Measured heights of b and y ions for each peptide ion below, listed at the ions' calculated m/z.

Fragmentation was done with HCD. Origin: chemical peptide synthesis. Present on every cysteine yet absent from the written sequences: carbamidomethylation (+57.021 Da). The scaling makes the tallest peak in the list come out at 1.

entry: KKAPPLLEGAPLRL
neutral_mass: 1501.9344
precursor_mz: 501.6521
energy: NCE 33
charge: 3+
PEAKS
129.102 / 0.13 b2^2
132.102 / 0.03 y1
213.147 / 0.03 b4^2
249.674 / 0.40 y4^2
257.197 / 0.03 b2
261.674 / 0.18 b5^2
285.192 / 0.02 y5^2
288.203 / 0.05 y2
318.216 / 0.31 b6^2
328.234 / 0.04 b3
374.758 / 0.13 b7^2
401.287 / 0.07 y3
425.287 / 0.07 b4
439.279 / 0.07 b8^2
467.790 / 0.05 b9^2
498.340 / 0.69 y4
503.308 / 0.03 b10^2
522.340 / 0.02 b5
569.377 / 0.12 y5
588.361 / 0.07 y11^2
626.398 / 1.00 y6
635.424 / 0.31 b6
748.508 / 0.09 b7
755.441 / 0.65 y7
868.525 / 0.18 y8
934.572 / 0.01 b9
981.609 / 0.02 y9

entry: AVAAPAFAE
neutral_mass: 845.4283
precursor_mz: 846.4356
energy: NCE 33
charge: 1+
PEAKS
148.060 / 0.05 y1
171.113 / 0.18 b2
219.098 / 0.06 y2
242.150 / 0.66 b3
313.187 / 0.18 b4
366.166 / 0.23 y3
410.240 / 0.09 b5
437.203 / 0.04 y4
481.277 / 0.09 b6
534.256 / 1.00 y5
605.293 / 0.13 y6
628.345 / 0.12 b7
699.382 / 0.02 b8

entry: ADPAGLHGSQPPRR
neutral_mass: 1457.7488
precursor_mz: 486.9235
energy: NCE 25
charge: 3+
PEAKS
187.071 / 0.16 b2
399.222 / 0.08 y7^2
467.752 / 0.28 y8^2
524.294 / 0.04 y9^2
552.805 / 0.40 y10^2
588.323 / 0.24 y11^2
636.850 / 1.00 y12^2

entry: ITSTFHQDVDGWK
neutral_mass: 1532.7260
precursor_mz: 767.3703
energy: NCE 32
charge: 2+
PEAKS
147.113 / 0.66 y1
215.139 / 0.53 b2
333.192 / 0.30 y2
390.214 / 0.62 y3
492.730 / 0.44 y8^2
505.241 / 0.22 y4
604.309 / 0.36 y5
616.788 / 0.26 y10^2
660.304 / 0.73 y11^2
710.828 / 0.60 y12^2
719.336 / 0.40 y6
815.405 / 0.17 b7
847.394 / 0.65 y7
984.453 / 1.00 y8
1131.522 / 0.40 y9
1144.527 / 0.26 b10
1201.548 / 0.38 b11
1319.601 / 0.47 y11

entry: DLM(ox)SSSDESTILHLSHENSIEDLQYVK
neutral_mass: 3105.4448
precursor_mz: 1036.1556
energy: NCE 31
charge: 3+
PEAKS
147.113 / 0.18 y1
229.118 / 0.74 b2
246.181 / 0.10 y2
376.154 / 0.78 b3
409.245 / 0.55 y3
463.186 / 0.16 b4
650.387 / 0.52 y5
765.414 / 0.10 y6
837.920 / 0.16 y14^2
894.457 / 0.13 y7
906.450 / 0.57 y15^2
962.992 / 0.48 y16^2
1113.574 / 0.45 y19^2
1178.095 / 0.58 y20^2
1208.616 / 0.33 y10
1235.608 / 0.49 y21^2
1279.125 / 1.00 y22^2
1322.641 / 0.66 y23^2
1366.156 / 0.97 y24^2
1439.674 / 0.19 y25^2
1561.749 / 0.53 y13
1674.833 / 0.12 y14

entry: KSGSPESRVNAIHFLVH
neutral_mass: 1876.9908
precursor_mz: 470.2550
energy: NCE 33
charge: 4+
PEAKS
156.077 / 1.00 y1
255.145 / 0.16 y2
326.682 / 0.21 y5^2
360.188 / 0.02 b4
368.229 / 0.07 y3
383.224 / 0.02 y6^2
431.579 / 0.07 y11^3
455.241 / 0.07 b13^3
457.241 / 0.02 b5
464.746 / 0.02 b9^2
504.264 / 0.03 b14^3
506.944 / 0.28 y13^3
515.298 / 0.15 y4
521.767 / 0.07 b10^2
535.955 / 0.07 y14^3
554.962 / 0.02 y15^3
557.286 / 0.13 b11^2
583.973 / 0.07 y16^3
586.283 / 0.03 b6
613.828 / 0.10 b12^2
646.865 / 0.05 y11^2
652.357 / 0.13 y5
682.357 / 0.08 b13^2
711.386 / 0.04 y12^2
755.892 / 0.02 b14^2
759.912 / 0.14 y13^2
803.428 / 0.02 y14^2
831.939 / 0.02 y15^2

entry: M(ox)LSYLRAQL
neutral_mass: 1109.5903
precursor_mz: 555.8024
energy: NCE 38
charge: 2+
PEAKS
132.102 / 0.06 y1
260.160 / 0.02 y2
261.127 / 0.21 b2
331.198 / 0.02 y3
348.159 / 0.05 b3
487.299 / 0.16 y4
600.383 / 0.21 y5
763.446 / 0.30 y6
850.478 / 1.00 y7
963.562 / 0.14 y8

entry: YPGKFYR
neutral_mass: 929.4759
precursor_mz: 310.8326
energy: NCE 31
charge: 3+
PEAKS
175.119 / 0.29 y1
335.687 / 0.06 y5^2
338.182 / 0.22 y2
384.214 / 0.06 y6^2
485.251 / 0.64 y3
613.346 / 0.15 y4
670.367 / 1.00 y5

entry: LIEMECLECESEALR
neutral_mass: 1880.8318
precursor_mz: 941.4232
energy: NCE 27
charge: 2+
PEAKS
175.119 / 0.18 y1
227.175 / 0.45 b2
288.203 / 0.10 y2
356.218 / 0.55 b3
359.240 / 0.20 y3
487.258 / 0.15 b4
488.283 / 0.12 y4
553.761 / 0.01 y9^2
575.315 / 0.29 y5
616.301 / 0.18 b5
633.776 / 0.08 y10^2
698.298 / 0.07 y11^2
704.357 / 0.22 y6
763.818 / 0.11 y12^2
776.332 / 0.18 b6
828.339 / 0.22 y13^2
864.388 / 0.75 y7
884.881 / 0.05 y14^2
889.416 / 0.14 b7
993.431 / 1.00 y8
1018.458 / 0.10 b8
1106.515 / 0.48 y9
1178.489 / 0.02 b9
1266.545 / 0.81 y10
1307.532 / 0.01 b10
1395.588 / 0.38 y11
1526.628 / 0.22 y12
1655.671 / 0.14 y13

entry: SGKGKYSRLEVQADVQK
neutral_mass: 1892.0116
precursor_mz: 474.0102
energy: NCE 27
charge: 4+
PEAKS
145.061 / 0.03 b2
147.113 / 0.24 y1
229.640 / 0.06 b5^2
245.137 / 0.06 y4^2
273.156 / 0.03 b3
275.171 / 0.18 y2
280.656 / 0.09 y5^2
311.171 / 0.09 b6^2
344.685 / 0.09 y6^2
369.537 / 0.29 b10^3
374.240 / 0.38 y3
402.559 / 0.38 b11^3
445.246 / 0.94 b12^3
458.272 / 0.09 b5
468.925 / 0.12 b13^3
489.267 / 0.62 y4
507.267 / 0.21 b14^3
540.962 / 0.03 y14^3
553.801 / 0.56 b10^2
560.304 / 1.00 y5
583.660 / 0.06 y15^3
602.667 / 0.09 y16^3
603.336 / 0.91 b11^2
636.849 / 0.06 y11^2
667.365 / 0.29 b12^2
688.362 / 0.12 y6
702.883 / 0.06 b13^2
718.381 / 0.03 y12^2
760.397 / 0.18 b14^2
809.931 / 0.06 b15^2

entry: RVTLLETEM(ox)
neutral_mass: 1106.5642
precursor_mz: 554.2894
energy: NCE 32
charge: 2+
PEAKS
166.053 / 1.00 y1
256.177 / 0.03 b2
295.096 / 0.09 y2
357.224 / 0.05 b3
396.144 / 0.08 y3
470.309 / 0.20 b4
525.186 / 0.01 y4
583.393 / 0.39 b5
712.435 / 0.58 b6
813.483 / 0.24 b7
942.525 / 0.55 b8

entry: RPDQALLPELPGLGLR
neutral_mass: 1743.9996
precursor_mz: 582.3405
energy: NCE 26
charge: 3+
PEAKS
175.119 / 0.01 y1
254.161 / 0.01 b2
284.646 / 0.04 b5^2
306.695 / 0.34 y6^2
341.188 / 0.15 b6^2
345.224 / 0.04 y3
363.237 / 0.05 y7^2
369.188 / 0.02 b3
397.730 / 0.14 b7^2
446.256 / 0.03 b8^2
458.309 / 0.01 y4
476.285 / 0.88 y9^2
497.247 / 0.01 b4
510.777 / 0.07 b9^2
515.330 / 0.06 y5
532.827 / 0.07 y10^2
567.319 / 0.03 b10^2
568.284 / 0.22 b5
612.383 / 1.00 y6
681.368 / 0.62 b6
725.467 / 0.14 y7
794.452 / 0.92 b7
854.509 / 0.08 y8
951.562 / 0.65 y9
1020.547 / 0.27 b9
1064.646 / 0.02 y10
1133.631 / 0.13 b10

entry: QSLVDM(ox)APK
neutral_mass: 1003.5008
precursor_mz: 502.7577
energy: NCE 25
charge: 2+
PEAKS
147.113 / 0.04 y1
216.098 / 0.13 b2
244.166 / 0.20 y2
315.203 / 0.09 y3
329.182 / 0.07 b3
338.670 / 0.12 y6^2
395.212 / 0.11 y7^2
462.238 / 0.44 y4
577.265 / 1.00 y5
676.333 / 0.54 y6
789.417 / 0.27 y7
858.403 / 0.01 b8
876.450 / 0.11 y8

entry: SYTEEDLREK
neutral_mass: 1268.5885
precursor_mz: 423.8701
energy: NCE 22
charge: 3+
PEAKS
147.113 / 0.01 y1
251.103 / 0.09 b2
273.174 / 0.11 y4^2
395.209 / 0.03 y6^2
459.730 / 0.06 y7^2
510.254 / 1.00 y8^2
545.341 / 0.02 y4
591.786 / 0.08 y9^2
660.367 / 0.02 y5
789.410 / 0.05 y6